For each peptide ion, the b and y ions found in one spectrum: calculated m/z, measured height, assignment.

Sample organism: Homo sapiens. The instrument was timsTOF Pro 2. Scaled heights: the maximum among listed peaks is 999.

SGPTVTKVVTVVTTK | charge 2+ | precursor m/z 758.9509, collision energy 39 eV
248.160 942 y2
343.161 189 b4
349.208 980 y3
442.230 415 b5
448.277 528 y4
543.277 905 b6
547.345 999 y5
648.393 584 y6
671.372 490 b7
747.461 415 y7
770.441 207 b8
846.529 811 y8
869.509 189 b9
970.557 207 b10
974.624 886 y9
1069.625 207 b11
1075.672 961 y10
1168.694 245 b12
1174.741 452 y11
1269.741 434 b13

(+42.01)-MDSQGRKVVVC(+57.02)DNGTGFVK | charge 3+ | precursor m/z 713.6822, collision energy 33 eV
289.085 551 b2
376.117 172 b3
450.271 775 y4
472.735 740 b8++
499.224 706 y9++
504.176 172 b4
522.269 775 b9++
548.758 723 y10++
571.803 413 b10++
608.340 379 y6
651.818 482 b11++
709.332 758 b12++
717.298 758 b6
722.383 362 y7
818.435 482 y15++
837.410 999 y8
845.388 190 b15++
845.393 775 b7
873.898 224 b16++
882.465 172 y16++
925.981 172 y17++
944.462 224 b8
947.433 482 b17++
983.494 362 y18++
996.967 190 b18++
997.441 190 y9
1043.530 172 b9
1096.509 775 y10
1195.578 448 y11
1294.646 379 y12
1302.629 344 b11

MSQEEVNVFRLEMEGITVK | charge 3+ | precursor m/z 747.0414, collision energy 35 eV
219.080 776 b2
347.138 697 b3
347.229 131 y3
476.181 500 b4
510.276 131 y9++
517.334 355 y5
588.326 513 y10++
605.224 158 b5
610.790 302 b10++
646.377 315 y6
661.860 552 y11++
704.292 131 b6
711.395 605 y12++
768.416 670 y13++
777.417 171 y7
817.950 999 y14++
882.472 657 y15++
906.460 276 y8
946.993 855 y16++
1011.022 131 y17++
1019.544 131 y9
1047.006 460 b18++
1054.538 329 y18++

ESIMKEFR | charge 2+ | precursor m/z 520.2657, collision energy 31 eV
217.082 140 b2
322.187 237 y2
330.166 143 b3
451.230 230 y3
579.325 678 y4
710.365 999 y5
718.344 97 b6
823.449 182 y6
865.412 39 b7
910.482 71 y7

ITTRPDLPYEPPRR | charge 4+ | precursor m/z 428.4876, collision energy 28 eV
263.166 999 y4++
428.273 480 y3
457.746 903 y7++
514.288 980 y8++
525.326 922 y4
620.328 538 y10++
684.367 192 b6
698.378 615 y11++

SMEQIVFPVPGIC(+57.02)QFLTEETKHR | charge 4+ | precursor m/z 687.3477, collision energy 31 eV
312.178 494 y2
440.273 862 y3
476.181 273 b4
541.320 105 y4
589.265 347 b5
670.363 473 y5
688.333 263 b6
724.851 715 y11++
799.406 526 y6
809.904 263 y13++
835.402 725 b7
858.430 999 y14++
900.453 505 y7
907.965 410 y15++
956.491 242 y16++
1013.537 116 y8
1031.523 273 b9
1288.664 442 y10

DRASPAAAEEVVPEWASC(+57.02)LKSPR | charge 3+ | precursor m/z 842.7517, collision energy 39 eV
370.688 446 b8++
380.710 333 y6++
424.226 326 y7++
430.204 149 b4
435.209 326 b9++
499.731 999 b10++
549.265 581 b11++
552.785 305 y9++
598.294 262 b6
598.799 92 b12++
617.306 71 y10++
665.832 872 y11++
669.331 184 b7
740.369 170 b8
760.413 475 y6
847.445 198 y7
869.411 191 b9
998.454 418 b10
1097.522 191 b11
1128.042 255 b21++
1196.591 156 b12
1233.604 177 y10
1330.657 262 y11
1422.686 78 b14

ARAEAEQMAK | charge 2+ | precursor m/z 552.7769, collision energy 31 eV
349.190 135 y3
428.225 837 b4
499.262 837 b5
628.305 999 b6
756.363 310 b7
877.408 149 y8
887.404 310 b8
958.441 283 b9